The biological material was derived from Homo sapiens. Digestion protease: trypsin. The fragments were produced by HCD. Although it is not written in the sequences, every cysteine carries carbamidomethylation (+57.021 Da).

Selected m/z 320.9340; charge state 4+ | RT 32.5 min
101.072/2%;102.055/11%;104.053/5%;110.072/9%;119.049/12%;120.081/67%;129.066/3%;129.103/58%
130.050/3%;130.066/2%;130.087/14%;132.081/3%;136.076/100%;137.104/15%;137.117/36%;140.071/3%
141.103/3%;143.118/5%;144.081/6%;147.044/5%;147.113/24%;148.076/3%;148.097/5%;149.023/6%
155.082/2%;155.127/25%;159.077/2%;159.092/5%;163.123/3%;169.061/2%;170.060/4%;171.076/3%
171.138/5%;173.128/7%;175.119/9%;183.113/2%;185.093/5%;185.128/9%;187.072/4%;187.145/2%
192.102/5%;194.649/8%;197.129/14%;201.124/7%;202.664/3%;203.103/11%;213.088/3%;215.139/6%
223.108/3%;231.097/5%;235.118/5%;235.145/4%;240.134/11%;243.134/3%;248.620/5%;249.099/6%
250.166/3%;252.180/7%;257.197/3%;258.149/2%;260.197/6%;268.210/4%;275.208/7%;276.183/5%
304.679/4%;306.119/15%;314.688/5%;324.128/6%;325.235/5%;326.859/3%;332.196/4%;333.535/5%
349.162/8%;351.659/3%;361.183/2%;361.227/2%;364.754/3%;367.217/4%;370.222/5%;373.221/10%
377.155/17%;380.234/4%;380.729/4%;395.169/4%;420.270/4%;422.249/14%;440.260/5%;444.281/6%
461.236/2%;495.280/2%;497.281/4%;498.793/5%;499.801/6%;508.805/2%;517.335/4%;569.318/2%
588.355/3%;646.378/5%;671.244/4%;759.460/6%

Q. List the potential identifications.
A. {"YTEKLEEIKK": "99%"}

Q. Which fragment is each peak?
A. 102.055 -> E immonium, 129.103 -> y1-H2O, 130.087 -> y1-NH3, 136.076 -> Y immonium, 147.113 -> y1, 194.649 -> y3 2+, 250.166 -> y4-H2O 2+, 257.197 -> y2-H2O, 275.208 -> y2, 314.688 -> y5-H2O 2+, 373.221 -> y9 3+, 380.234 -> y6 2+, 444.281 -> y7 2+, 499.801 -> y8-H2O 2+, 508.805 -> y8 2+, 517.335 -> y4, 646.378 -> y5, 759.460 -> y6

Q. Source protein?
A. Centrosomal protein of 41 kDa (CEP41, Q9BYV8), residues 39 to 48.

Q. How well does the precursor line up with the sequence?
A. The theoretical value, m/z 320.9329, yields a relative error of +3.5 ppm.

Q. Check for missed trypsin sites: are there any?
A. 2 left uncut: after K4 and K9.